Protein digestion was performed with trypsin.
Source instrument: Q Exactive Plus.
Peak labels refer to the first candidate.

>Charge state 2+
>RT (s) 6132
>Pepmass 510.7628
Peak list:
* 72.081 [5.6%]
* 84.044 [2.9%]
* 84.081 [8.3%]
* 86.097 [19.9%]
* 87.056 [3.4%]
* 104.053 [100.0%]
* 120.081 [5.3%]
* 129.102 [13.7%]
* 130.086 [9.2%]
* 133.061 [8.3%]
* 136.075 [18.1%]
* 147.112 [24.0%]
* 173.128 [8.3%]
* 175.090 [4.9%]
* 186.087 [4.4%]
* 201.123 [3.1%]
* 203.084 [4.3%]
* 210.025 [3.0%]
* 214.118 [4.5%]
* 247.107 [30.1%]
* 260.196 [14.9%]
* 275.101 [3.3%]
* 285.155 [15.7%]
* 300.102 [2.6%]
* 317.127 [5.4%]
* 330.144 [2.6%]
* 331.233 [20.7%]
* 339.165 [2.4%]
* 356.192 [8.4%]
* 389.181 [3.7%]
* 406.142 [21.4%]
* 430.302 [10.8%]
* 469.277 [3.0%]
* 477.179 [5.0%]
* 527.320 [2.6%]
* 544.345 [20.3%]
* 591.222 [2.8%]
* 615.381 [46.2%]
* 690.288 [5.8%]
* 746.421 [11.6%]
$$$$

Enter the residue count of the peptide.
A total of 9 residues.

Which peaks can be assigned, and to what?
{"147.112": "y1", "260.196": "y2", "331.233": "y3", "430.302": "y4", "544.345": "y5", "615.381": "y6", "746.421": "y7", "275.101": "b2", "406.142": "b3", "477.179": "b4", "591.222": "b5", "690.288": "b6", "129.102": "y1-18", "130.086": "y1-17", "527.320": "y5-17", "84.044": "a1", "247.107": "a2", "175.090": "internal-MA-28", "186.087": "internal-AN", "203.084": "internal-MA", "214.118": "internal-NV", "285.155": "internal-ANV", "317.127": "internal-MAN", "356.192": "internal-ANVA", "72.081": "V immonium", "84.081": "K-17 immonium", "86.097": "L/I immonium", "87.056": "N immonium", "104.053": "M immonium", "136.075": "Y immonium"}

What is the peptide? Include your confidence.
{"(-17.03)-QYMANVALK": "99%"}

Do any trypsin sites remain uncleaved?
It has none.